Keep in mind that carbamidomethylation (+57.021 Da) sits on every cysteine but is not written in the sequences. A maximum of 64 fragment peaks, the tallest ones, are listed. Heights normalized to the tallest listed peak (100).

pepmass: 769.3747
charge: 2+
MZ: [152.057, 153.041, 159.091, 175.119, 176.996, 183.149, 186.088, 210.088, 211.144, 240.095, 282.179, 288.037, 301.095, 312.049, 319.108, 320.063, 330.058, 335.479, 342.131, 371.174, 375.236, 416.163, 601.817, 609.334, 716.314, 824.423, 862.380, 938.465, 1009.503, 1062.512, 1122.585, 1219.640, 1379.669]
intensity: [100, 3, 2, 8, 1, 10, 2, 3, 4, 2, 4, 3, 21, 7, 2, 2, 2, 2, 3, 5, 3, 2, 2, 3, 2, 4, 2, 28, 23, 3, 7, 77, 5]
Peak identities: 175.119 y1, 375.236 y3, 609.334 y5, 824.423 y7, 938.465 y8, 1009.503 y9, 1122.585 y10, 1219.640 y11, 1379.669 y12, 319.108 b3, 416.163 b4, 601.817 y11-NH3 2+, 301.095 b3-H2O, 183.149 int PL-CO, 186.088 int AN, 211.144 int PL, 282.179 int PLA, 371.174 int CPL
Plausible peptides: {"ASCPLANSQYATVR": 0.99}
Modifications: only the fixed ones
Calculated mass: 1536.7355 Da
Share of listed intensity explained: 61%
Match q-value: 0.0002
Protein: Protein MAK16 homolog (C16A3.6, Q18035)
Position in protein: 41-54
Organism: Caenorhabditis elegans
Observed mass: 1536.735 Da
Stretches of unproven order: A1-S2, S8-Q9, Y10-A11, T12-V13

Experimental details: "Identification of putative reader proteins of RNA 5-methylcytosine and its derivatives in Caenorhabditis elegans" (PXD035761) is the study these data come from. The sample is from Caenorhabditis elegans. Sample details: material: whole worm lysate, RNA bait pulldown; time: gravid adult; medium: NGM plates with E. coli HB101. Proteins were cut into peptides with trypsin. These spectra were measured on Q Exactive. The peak lists were processed by MaxQuant, which moves fragments of known charge to their 1+ m/z.